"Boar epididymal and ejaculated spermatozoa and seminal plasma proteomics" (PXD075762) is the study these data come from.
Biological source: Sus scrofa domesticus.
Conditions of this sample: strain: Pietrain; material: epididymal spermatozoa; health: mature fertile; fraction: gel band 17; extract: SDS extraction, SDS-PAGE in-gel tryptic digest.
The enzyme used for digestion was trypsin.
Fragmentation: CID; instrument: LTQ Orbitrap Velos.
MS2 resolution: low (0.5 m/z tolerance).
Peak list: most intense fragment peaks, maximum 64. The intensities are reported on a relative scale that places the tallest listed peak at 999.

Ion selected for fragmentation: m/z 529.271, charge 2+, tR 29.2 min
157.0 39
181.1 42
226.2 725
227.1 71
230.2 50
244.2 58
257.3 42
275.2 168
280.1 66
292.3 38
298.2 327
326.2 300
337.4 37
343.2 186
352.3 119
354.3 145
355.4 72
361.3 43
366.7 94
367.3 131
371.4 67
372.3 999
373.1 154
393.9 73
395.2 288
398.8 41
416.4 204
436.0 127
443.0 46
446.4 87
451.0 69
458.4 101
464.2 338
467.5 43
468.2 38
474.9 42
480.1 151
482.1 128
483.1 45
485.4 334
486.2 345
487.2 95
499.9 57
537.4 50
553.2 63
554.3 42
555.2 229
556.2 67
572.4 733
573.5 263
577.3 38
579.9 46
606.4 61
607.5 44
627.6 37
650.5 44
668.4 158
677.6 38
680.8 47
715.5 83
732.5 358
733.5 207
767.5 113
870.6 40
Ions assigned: 372.3 -> y3 | 572.4 -> y5 | 732.5 -> y6 | 486.2 -> b4 | 485.4 -> y4 | 298.2 -> a3 | 326.2 -> b3 | 573.5 -> y5+i | 555.2 -> b5-H2O | 733.5 -> y6+i | 416.4 -> y7(2+) | 275.2 -> y2 | 668.4 -> b6-H2O | 373.1 -> y3+i | 354.3 -> y3-H2O | 487.2 -> b4+i | 366.7 -> y6(2+) | 227.1 -> b2 | 257.3 -> y2-H2O | 468.2 -> b4-H2O
Possible sequences: {"(-17.03)-QDVC(+57.02)SLPKK": 0.99}
Monoisotopic mass: 1056.5274 Da; Matched intensity: 56%; Residues the ladder does not order: Q1-D2